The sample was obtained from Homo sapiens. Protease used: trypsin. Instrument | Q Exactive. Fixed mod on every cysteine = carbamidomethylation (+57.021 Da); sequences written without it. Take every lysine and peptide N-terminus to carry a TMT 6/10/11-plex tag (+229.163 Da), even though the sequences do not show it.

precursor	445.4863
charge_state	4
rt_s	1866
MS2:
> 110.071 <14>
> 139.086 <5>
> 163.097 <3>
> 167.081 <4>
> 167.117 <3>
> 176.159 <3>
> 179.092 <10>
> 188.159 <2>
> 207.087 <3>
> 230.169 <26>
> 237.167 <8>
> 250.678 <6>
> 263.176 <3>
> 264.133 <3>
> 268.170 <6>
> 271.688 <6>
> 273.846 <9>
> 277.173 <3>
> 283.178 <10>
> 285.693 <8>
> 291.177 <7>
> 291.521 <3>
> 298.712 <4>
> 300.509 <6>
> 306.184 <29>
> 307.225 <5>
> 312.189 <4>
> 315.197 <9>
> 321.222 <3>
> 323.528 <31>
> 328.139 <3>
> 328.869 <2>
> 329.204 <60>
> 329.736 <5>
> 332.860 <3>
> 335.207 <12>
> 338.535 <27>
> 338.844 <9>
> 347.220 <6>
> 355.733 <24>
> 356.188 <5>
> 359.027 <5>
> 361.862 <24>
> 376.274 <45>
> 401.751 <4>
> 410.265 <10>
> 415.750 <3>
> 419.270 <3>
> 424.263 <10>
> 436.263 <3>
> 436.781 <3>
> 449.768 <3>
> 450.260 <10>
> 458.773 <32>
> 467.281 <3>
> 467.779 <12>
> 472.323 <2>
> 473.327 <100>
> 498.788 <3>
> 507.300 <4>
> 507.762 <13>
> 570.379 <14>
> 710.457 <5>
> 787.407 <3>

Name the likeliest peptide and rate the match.
RRVS[+79.9663]HS[+79.9663]PPPK (0.99)

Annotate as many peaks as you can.
473.327: y2 | 376.274: y1 | 230.169: tag ion | 355.733: b4-H3PO4++ | 570.379: y3 | 110.071: imm. H | 507.762: b6-H3PO4++ | 424.263: b5-H3PO4++ | 237.167: y2++ | 285.693: y3++ | 271.688: b2++ | 710.457: b4-H3PO4 | 263.176: b2-NH3++ | 321.222: b3++